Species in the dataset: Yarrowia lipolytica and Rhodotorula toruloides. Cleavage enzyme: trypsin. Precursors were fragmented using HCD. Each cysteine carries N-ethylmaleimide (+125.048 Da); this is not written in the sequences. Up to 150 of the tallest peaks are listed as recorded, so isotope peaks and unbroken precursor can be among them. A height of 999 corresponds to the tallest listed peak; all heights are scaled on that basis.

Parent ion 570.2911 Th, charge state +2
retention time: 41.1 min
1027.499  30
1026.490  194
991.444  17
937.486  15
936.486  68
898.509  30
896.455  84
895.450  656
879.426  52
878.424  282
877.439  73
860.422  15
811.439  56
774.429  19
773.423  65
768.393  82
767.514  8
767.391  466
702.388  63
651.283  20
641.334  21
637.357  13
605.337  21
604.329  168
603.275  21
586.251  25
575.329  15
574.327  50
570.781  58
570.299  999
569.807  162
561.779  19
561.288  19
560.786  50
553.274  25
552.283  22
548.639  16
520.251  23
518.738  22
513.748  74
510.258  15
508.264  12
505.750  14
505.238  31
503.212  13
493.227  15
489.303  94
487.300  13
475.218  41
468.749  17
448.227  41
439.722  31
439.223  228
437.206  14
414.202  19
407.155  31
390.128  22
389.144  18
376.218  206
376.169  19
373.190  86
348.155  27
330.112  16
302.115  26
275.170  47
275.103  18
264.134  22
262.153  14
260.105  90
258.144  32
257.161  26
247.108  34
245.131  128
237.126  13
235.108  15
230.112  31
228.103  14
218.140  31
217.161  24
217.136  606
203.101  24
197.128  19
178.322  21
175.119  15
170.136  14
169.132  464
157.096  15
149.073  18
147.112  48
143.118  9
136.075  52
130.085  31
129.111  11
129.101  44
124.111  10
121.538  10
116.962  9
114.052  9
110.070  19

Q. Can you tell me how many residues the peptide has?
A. The peptide is 9 residues long.

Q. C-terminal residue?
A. K = lysine.

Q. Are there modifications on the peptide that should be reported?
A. Modifications to report: none.

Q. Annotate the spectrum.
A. 147.112 y1, 275.170 y2, 376.218 y3, 489.303 y4, 604.329 y5, 767.391 y6, 895.450 y7, 448.227 y7++, 1026.490 y8, 513.748 y8++, 245.131 b2, 373.190 b3, 651.283 b5, 129.101 y1-H2O, 130.085 y1-NH3, 257.161 y2-H2O, 258.144 y2-NH3, 877.439 y7-H2O, 878.424 y7-NH3, 439.223 y7-H2O++, 505.238 y8-NH3++, 217.136 a2, 561.779 parent-NH3++, 230.112 TQ internal, 260.105 MQ internal, 407.155 QYD internal, 493.227 YDIT internal, 136.075 imm. Y, 218.140 a2 iso1, 439.722 y7-H2O++ iso1, 605.337 y5 iso1, 768.393 y6 iso1, 879.426 y7-NH3 iso1, 896.455 y7 iso1, 1027.499 y8 iso1

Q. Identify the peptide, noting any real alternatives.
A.
#1 LMQYDITQK (0.99)

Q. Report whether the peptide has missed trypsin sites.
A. Count: 0.

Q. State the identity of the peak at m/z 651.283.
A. m/z 651.283: b5, the first 5 residues (LMQYD), charge 1+.

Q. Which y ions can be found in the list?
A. y1, y2, y3, y4, y5, y6, y7 and y8.

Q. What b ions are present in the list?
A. b2, b3 and b5.